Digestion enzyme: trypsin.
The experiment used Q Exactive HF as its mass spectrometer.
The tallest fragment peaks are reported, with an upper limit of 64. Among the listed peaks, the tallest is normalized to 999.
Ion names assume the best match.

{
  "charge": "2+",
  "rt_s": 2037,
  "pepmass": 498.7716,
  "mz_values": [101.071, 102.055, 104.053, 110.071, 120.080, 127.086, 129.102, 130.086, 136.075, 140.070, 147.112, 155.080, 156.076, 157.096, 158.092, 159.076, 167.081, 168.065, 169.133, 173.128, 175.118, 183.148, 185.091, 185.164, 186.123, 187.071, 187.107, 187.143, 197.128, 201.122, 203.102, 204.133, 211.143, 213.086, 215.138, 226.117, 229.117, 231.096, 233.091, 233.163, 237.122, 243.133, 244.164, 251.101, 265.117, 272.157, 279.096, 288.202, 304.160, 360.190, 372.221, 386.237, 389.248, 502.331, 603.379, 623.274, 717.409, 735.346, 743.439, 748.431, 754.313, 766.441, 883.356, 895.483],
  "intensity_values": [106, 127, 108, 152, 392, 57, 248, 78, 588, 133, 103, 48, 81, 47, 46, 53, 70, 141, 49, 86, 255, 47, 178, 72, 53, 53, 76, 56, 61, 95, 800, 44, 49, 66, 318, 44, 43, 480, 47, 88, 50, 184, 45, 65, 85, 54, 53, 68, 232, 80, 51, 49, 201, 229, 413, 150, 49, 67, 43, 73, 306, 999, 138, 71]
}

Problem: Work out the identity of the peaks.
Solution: 175.118 (y1); 288.202 (y2); 389.248 (y3); 502.331 (y4); 603.379 (y5); 766.441 (y6); 895.483 (y7); 231.096 (b2); 158.092 (y1-NH3); 372.221 (y3-NH3); 748.431 (y6-H2O); 213.086 (b2-H2O); 203.102 (a2); 187.143 (int TI-CO); 197.128 (int TI-H2O); 215.138 (int TI); 237.122 (int YT-CO); 265.117 (int YT); 102.055 (Imm-E); 136.075 (Imm-Y)

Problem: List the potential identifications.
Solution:
- TEYTITIR	99%